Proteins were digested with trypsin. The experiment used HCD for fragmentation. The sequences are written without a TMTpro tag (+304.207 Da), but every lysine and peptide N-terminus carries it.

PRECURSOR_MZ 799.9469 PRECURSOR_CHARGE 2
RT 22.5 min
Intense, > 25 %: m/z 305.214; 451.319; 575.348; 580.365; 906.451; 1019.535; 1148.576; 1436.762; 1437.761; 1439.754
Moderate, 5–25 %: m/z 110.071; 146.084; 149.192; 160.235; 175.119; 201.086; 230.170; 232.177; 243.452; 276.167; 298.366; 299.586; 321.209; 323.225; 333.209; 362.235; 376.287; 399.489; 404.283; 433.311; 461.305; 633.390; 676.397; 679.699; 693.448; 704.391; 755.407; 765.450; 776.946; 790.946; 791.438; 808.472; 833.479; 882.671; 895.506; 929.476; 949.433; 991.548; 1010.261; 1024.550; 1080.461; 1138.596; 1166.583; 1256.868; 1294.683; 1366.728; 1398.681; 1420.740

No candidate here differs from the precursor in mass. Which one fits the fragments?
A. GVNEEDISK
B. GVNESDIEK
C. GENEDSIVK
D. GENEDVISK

GVNESDIEK, choice B.

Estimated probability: 99%
Peak annotations: whole tag at 305.21; b1 at 362.24; a2 at 433.31; y1 at 451.32; b2 at 461.31; b3 at 575.35; y2 at 580.37; a4 at 676.40; y3 at 693.45; b4 at 704.39; p-H2O^2 at 790.95; y4 at 808.47; y5 at 895.51; b6 at 906.45; b7 at 1019.54; y6 at 1024.55; y7 at 1138.60; b8 at 1148.58